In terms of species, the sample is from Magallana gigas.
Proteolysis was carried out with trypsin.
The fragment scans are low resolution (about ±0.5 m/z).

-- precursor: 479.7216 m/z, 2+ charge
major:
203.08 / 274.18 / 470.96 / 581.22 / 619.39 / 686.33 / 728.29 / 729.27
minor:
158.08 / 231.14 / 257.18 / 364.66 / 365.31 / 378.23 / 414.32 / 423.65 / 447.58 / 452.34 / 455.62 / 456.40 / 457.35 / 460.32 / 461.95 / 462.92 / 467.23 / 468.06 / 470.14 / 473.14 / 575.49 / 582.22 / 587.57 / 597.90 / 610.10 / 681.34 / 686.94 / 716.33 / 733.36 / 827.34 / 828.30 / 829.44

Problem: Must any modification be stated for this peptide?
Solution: Yes, report oxidation on M3.

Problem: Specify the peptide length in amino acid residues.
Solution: Number of residues: 8.

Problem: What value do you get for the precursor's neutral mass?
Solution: Computed: 957.429 Da. Method: (m/z − 1.00728) × 2.

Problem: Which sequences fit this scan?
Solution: MVM(ox)ESFAK
Posterior probability: 0.99

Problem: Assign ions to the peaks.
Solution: 365.31 (y3), 452.34 (y4), 581.22 (y5), 728.29 (y6), 364.66 (y6^2+), 827.34 (y7), 414.32 (y7^2+), 231.14 (b2), 378.23 (b3), 203.08 (a2), 470.96 (parent-18^2+), 729.27 (y6 13C), 828.30 (y7 13C)

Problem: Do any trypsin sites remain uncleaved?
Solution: No missed cleavages.